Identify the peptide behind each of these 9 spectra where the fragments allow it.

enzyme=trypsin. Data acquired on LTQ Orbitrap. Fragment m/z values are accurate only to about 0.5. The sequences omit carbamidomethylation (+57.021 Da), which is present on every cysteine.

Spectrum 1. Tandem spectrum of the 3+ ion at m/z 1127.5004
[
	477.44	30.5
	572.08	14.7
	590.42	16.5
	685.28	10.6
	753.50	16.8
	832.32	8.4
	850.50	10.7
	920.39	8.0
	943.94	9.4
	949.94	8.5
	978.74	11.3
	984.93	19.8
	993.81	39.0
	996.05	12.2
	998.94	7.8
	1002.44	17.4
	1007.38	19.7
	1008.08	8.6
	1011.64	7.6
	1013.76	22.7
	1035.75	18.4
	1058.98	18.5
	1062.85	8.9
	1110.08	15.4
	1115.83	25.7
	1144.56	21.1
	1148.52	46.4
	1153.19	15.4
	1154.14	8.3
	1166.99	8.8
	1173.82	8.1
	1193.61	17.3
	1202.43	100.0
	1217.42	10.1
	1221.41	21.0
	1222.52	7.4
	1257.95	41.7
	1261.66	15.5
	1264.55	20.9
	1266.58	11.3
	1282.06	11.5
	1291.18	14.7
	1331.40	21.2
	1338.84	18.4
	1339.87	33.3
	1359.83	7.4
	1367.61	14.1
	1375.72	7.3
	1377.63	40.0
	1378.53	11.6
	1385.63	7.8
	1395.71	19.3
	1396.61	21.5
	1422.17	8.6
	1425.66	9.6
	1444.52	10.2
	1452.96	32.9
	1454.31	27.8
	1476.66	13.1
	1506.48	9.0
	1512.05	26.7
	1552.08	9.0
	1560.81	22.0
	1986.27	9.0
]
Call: EMVDDLFQGGFGAGGTHNAVLSS(ph)QEYLSQSR
Match confidence: 0.55
Lower-ranked matches: EMVDDLFQGGFGAGGTHNAVLS(ph)SQEYLSQSR (confidence 0.45)
Localization is not certain.
Explained peaks (first sequence): y4 (477.44), y5 (590.42), b6-H2O (685.28), y6 (753.50), b7-H2O (832.32), b7 (850.50), b8 or y17^2 (978.74), b21^2 (1058.98), y23-H3PO4^2 (1153.19), y22^2 (1173.82), y23^2 (1202.43), y24-H3PO4^2 (1217.42), y10 (1264.55), y25^2 (1339.87), y11-H2O (1359.83), b13 (1367.61), y11 (1377.63), y11 M+1 (1378.53), b27^2 (1452.96), y12 (1476.66)

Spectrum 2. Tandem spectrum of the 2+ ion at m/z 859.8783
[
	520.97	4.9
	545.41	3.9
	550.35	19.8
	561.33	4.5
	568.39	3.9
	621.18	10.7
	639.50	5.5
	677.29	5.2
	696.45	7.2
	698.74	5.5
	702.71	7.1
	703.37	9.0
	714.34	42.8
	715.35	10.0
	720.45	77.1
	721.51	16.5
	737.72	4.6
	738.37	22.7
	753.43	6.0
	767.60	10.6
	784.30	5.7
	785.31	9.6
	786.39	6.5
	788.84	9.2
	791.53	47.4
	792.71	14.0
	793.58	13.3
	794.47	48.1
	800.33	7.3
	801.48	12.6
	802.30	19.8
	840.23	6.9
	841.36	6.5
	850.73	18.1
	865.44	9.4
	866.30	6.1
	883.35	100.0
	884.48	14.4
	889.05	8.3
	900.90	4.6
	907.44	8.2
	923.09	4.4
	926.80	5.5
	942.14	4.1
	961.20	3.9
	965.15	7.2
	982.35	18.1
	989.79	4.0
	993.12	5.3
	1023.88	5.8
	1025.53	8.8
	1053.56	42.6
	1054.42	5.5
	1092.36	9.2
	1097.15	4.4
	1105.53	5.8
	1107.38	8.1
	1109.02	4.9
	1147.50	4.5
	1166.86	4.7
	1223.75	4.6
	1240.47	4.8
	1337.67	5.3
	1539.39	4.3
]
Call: T(ph)SLNGLAVAPTSS(ph)GGAR
Match confidence: 0.30
Lower-ranked matches: TS(ph)LNGLAVAPTSS(ph)GGAR (confidence 0.20); T(ph)SLNGLAVAPTS(ph)SGGAR (confidence 0.20); TS(ph)LNGLAVAPTS(ph)SGGAR (confidence 0.15)
Localization is not certain.
Explained peaks (first sequence): b6-H3PO4 (568.39), b7-H3PO4 (639.50), y8-H3PO4 (714.34), y16-H3PO4^2 or b7-NH3 (720.45), b8-H3PO4 (738.37), y9-H3PO4 (785.31), parent-H2O^2 (850.73), y9-H2O (865.44), y9 (883.35), b9 (907.44), y10 (982.35), y11 (1053.56), y11 M+1 (1054.42), b11 (1105.53), y13 (1223.75), y14 (1337.67)

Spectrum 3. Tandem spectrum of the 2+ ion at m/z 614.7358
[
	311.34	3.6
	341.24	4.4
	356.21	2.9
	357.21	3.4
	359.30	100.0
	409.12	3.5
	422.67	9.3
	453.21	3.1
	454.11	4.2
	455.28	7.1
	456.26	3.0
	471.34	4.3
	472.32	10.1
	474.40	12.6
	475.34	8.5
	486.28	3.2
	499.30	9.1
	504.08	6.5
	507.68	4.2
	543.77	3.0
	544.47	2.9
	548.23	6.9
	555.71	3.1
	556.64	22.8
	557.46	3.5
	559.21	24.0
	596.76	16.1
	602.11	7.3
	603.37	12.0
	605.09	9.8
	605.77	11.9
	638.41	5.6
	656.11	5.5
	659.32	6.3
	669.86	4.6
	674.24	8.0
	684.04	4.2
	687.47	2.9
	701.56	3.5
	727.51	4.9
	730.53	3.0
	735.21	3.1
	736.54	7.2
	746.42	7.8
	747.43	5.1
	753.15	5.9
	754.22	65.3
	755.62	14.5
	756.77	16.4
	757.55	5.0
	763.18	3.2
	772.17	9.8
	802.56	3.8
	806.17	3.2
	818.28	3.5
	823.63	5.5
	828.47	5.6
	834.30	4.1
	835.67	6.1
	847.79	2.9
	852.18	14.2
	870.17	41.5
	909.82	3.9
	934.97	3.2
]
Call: S(ph)TSS(ph)FSLPSR
Match confidence: 0.30
Lower-ranked matches: ST(ph)SS(ph)FSLPSR (confidence 0.15); S(ph)TS(ph)SFSLPSR (confidence 0.15); STS(ph)S(ph)FSLPSR (confidence 0.10)
Localization is not certain.
Explained peaks (first sequence): y3 (359.30), y4 (472.32), y5 (559.21), parent-H2O^2 (605.77), b7-H3PO4 (772.17), b7-H2O (852.18), b7 (870.17)

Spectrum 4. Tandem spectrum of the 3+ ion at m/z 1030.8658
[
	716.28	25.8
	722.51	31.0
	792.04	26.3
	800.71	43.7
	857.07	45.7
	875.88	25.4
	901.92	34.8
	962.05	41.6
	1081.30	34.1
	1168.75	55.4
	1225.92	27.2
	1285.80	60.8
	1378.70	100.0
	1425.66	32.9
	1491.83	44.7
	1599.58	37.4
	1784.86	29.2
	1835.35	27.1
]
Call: VTQQS(ph)ALSSVSPLLPLEENTLIVSELDK
Match confidence: 0.15
Lower-ranked matches: VTQQSALS(ph)SVSPLLPLEENTLIVSELDK (confidence 0.15); VTQQSALSS(ph)VSPLLPLEENTLIVSELDK (confidence 0.10); VTQQSALSSVS(ph)PLLPLEENTLIVSELDK (confidence 0.10)
Localization is not certain.
Explained peaks (first sequence): y14^2 (800.71), y15^2 (857.07), y17^2 (962.05), b10 (1081.30), b11 (1168.75), b13 (1378.70), b14 (1491.83)

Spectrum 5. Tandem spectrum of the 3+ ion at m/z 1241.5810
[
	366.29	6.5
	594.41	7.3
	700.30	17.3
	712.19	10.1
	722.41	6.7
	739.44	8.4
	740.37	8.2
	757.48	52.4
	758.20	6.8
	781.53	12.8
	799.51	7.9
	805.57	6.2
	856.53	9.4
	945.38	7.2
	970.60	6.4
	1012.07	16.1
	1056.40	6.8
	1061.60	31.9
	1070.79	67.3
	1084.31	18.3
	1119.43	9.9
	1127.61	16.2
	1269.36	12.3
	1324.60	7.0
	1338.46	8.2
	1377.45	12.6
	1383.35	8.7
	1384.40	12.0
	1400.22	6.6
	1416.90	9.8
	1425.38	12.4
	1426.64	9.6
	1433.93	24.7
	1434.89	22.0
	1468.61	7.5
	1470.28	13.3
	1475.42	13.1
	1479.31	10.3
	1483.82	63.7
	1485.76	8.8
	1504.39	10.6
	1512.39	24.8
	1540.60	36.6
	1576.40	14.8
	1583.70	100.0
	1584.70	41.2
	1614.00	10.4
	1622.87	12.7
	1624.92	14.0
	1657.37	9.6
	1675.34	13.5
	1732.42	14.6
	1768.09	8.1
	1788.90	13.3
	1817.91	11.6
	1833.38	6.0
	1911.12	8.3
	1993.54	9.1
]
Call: (pyro)-QGGSGKPGGAS(ph)M(ox)DNFLPDDSTLGLVGESLVGGPATLNK
Match confidence: 0.45
Lower-ranked matches: (pyro)-QGGS(ph)GKPGGASM(ox)DNFLPDDSTLGLVGESLVGGPATLNK (confidence 0.45)
Localization is not certain.
Explained peaks (first sequence): y7 (700.30), y8-H2O (739.44), y8 (757.48), y9 (856.53), y11 (1056.40), y22-H2O^2 (1061.60), y22^2 (1070.79), b26^2 (1269.36), y14-NH3 (1324.60), b28^2 (1377.45), b29-H2O^2 (1425.38), b29^2 (1433.93), b30^2 (1483.82), b16-H3PO4 (1485.76), b31^2 (1512.39), b32^2 or b33-H3PO4^2 (1540.60), b16 (1583.70), b16 M+1 (1584.70), y17 or b34^2 (1624.92), b35^2 (1675.34), b37^2 (1788.90)

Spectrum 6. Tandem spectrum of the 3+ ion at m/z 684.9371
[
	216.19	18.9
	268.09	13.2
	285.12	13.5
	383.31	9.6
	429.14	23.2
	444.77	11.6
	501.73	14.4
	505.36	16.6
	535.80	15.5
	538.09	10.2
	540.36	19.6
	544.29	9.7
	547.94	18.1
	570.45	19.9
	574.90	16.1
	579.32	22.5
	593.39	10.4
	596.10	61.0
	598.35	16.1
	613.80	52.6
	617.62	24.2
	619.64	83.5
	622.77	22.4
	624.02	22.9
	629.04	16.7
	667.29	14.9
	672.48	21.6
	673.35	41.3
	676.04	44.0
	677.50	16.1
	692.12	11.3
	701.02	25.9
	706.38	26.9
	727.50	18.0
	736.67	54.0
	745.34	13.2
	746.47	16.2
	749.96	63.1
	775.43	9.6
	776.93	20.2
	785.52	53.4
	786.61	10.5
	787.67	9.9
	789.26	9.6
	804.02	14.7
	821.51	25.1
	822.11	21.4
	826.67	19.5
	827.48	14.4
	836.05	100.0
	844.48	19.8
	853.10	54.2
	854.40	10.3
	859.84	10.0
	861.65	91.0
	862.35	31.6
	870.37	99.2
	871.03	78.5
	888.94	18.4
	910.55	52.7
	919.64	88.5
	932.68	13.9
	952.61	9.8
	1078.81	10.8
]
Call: SQS(ph)TASM(ox)PHADS(ph)TASLASK
Match confidence: 0.45
Lower-ranked matches: SQS(ph)TASM(ox)PHADST(ph)ASLASK (confidence 0.20); SQS(ph)TASM(ox)PHADSTAS(ph)LASK (confidence 0.10); SQST(ph)ASM(ox)PHADS(ph)TASLASK (confidence 0.10)
Localization is not certain.
Explained peaks (first sequence): b2 (216.19), b3-H3PO4 (285.12), y5 (505.36), b6-H3PO4 (544.29), b10^2 (547.94), y7 (677.50), y14-H3PO4^2 (701.02), y13^2 (706.38), y8-H3PO4 (746.47), y14^2 (749.96), y15^2 (785.52), b7 (789.26), y16^2 (836.05), y8 (844.48), b17-H3PO4^2 (861.65), y17-H3PO4^2 (870.37), b17^2 (910.55), y17^2 (919.64)

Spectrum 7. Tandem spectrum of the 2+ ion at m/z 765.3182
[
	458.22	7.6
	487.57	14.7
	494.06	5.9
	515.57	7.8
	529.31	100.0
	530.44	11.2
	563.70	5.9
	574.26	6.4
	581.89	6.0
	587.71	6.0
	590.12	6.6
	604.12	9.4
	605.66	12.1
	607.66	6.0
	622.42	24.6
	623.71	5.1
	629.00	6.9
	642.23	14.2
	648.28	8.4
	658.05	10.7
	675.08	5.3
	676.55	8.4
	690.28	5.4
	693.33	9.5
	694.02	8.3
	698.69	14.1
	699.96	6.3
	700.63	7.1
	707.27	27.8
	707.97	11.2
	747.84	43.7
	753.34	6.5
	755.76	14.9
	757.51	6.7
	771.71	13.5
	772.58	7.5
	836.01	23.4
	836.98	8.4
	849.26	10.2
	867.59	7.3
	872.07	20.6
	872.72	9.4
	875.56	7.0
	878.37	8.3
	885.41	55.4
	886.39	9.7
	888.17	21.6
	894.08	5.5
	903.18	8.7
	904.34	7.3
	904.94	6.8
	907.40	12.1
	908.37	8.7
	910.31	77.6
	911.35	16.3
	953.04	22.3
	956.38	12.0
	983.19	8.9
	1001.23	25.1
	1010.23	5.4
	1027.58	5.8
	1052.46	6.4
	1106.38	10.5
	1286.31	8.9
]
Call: STS(ph)M(ox)AAQDLPEQR
Match confidence: 0.60
Lower-ranked matches: S(ph)TSM(ox)AAQDLPEQR (confidence 0.25); ST(ph)SM(ox)AAQDLPEQR (confidence 0.10)
Localization is not certain.
Explained peaks (first sequence): y4 (529.31), y4 M+1 (530.44), y10^2 (587.71), y11-H3PO4^2 (622.42), y5 (642.23), b7-H3PO4 (675.08), y7 (885.41), y7 M+1 (886.39), b8 (888.17), y8 (956.38), b9-H2O (983.19), b9 (1001.23)

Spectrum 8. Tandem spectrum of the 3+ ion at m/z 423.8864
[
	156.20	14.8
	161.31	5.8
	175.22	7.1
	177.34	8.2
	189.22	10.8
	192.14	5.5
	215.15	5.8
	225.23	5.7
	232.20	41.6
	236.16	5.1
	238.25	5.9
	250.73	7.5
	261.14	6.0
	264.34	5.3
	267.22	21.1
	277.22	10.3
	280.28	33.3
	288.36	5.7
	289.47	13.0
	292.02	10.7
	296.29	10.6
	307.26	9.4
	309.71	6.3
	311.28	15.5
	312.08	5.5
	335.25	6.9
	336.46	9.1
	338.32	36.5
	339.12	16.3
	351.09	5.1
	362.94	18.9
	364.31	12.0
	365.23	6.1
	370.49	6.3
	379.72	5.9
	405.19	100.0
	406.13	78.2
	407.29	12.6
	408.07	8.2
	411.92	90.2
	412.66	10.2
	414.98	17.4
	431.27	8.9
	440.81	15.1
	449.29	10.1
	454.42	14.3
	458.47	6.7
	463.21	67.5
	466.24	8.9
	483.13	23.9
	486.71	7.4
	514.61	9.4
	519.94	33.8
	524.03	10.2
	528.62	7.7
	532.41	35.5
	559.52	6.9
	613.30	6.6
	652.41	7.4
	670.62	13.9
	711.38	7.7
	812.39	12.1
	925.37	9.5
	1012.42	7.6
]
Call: TSS(ph)LLETLLGR
Match confidence: 0.65
Lower-ranked matches: T(ph)SSLLETLLGR (confidence 0.15); TS(ph)SLLETLLGR (confidence 0.15)
Localization is not certain.
Explained peaks (first sequence): y1 (175.22), b2 (189.22), y2-NH3 (215.15), y2 (232.20), y5^2 (280.28), b5^2 (292.02), b6-H3PO4^2 (307.26), b8-H2O^2 (454.42), b8^2 (463.21), b9^2 (519.94), y9-H2O^2 (532.41), y5 (559.52), b6-H3PO4 (613.30), b6 (711.38), b7 (812.39), b8 (925.37)

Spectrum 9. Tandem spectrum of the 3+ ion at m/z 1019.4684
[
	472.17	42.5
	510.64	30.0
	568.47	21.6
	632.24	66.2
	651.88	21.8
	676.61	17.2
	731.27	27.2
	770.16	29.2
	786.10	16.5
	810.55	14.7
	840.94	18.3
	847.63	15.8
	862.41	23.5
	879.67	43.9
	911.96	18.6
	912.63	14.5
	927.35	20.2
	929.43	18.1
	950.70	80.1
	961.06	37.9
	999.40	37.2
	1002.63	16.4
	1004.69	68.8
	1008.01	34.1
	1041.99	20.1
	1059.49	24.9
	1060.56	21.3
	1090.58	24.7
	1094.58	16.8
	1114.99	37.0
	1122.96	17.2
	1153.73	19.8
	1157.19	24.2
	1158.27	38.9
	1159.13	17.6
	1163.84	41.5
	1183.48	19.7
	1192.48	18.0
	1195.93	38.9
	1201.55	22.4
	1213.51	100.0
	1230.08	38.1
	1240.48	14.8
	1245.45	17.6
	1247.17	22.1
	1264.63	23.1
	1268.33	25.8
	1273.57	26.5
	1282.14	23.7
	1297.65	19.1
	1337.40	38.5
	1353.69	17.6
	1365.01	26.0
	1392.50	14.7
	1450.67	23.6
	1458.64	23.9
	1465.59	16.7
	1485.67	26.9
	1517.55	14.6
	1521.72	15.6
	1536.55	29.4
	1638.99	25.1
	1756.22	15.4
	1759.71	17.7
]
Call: YSLSGS(ph)GVNLVAAGEGGEEASNPVVCPDIK
Match confidence: 0.30
Lower-ranked matches: YSLS(ph)GSGVNLVAAGEGGEEASNPVVCPDIK (confidence 0.30); YS(ph)LSGSGVNLVAAGEGGEEASNPVVCPDIK (confidence 0.30)
Localization is not certain.
Explained peaks (first sequence): y4 (472.17), y5 (632.24), y6 (731.27), y17^2 (879.67), y8 (927.35), b19^2 (929.43), y19^2 (950.70), b11-H3PO4 (1059.49), b11-H3PO4 M+1 (1060.56), b24-H3PO4^2 (1114.99), b24^2 (1163.84), b13-H3PO4 (1201.55), b25^2 (1213.51), b15 (1485.67), b19-H3PO4 (1759.71)